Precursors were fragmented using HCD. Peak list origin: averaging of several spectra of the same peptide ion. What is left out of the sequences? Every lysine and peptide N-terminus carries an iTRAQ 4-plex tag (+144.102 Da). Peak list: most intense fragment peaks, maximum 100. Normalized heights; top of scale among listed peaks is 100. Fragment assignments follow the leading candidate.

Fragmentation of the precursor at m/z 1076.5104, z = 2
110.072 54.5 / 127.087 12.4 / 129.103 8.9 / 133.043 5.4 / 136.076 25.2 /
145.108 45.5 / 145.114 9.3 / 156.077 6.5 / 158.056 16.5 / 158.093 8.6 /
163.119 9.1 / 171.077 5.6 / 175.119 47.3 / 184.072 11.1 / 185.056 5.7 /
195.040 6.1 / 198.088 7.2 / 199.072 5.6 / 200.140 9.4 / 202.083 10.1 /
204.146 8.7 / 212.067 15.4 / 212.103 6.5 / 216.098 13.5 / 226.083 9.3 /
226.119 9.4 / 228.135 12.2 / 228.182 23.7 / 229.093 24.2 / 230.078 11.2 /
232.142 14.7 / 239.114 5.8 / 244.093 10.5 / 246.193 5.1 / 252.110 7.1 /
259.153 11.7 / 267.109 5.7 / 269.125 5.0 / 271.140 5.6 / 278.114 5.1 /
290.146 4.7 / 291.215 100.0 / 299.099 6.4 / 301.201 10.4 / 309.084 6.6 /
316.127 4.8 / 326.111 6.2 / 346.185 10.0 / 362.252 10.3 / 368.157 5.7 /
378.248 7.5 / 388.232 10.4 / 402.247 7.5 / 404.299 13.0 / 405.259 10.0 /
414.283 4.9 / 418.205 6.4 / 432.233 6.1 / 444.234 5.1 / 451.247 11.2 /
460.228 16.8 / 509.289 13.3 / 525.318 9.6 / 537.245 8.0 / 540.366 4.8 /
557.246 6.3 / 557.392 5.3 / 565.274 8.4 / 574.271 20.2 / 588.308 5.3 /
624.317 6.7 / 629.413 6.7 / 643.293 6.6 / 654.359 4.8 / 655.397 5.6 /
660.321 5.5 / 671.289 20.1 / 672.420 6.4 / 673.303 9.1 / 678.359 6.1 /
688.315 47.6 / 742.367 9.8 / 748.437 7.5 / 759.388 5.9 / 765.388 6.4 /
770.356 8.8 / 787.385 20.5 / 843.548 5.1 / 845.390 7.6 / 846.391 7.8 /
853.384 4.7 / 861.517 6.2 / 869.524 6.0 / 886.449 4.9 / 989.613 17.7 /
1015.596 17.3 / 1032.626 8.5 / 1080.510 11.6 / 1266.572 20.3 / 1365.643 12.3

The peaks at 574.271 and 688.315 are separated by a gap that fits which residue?
Subtraction gives 114.044, which matches the residue mass of asparagine (N) (114.043).

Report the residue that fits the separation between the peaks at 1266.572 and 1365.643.
Observed 99.071, residue mass 99.068, matched to valine (V).

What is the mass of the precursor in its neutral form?
Subtract 1.00728 from the m/z and multiply the result by 2: 2151.006 Da.

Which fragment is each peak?
y1 (175.119) | y2 (290.146) | y3 (418.205) | y4 (565.274) | y5 (678.359) | y6 (765.388) | y9 (1080.510) | y11 (1266.572) | y12 (1365.643) | b1 (232.142) | b2 (346.185) | b3 (460.228) | b4 (574.271) | b5 (688.315) | b6 (787.385) | b7 (886.449) | y1-17 (158.093) | b4-17 (557.246) | b5-17 (671.289) | b6-17 (770.356) | a1 (204.146) | a3 (432.233) | a5 (660.321) | a6 (759.388) | int. SNN (316.127) | intact tag (145.108)

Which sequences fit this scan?
- SNNNNVVGESNNSLFQDR, 99%

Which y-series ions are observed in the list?
y1, y2, y3, y4, y5, y6, y9, y11 and y12.

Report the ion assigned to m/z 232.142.
Ion: b1. m/z: 232.142. Corresponds to the first residue (S), charge 1+.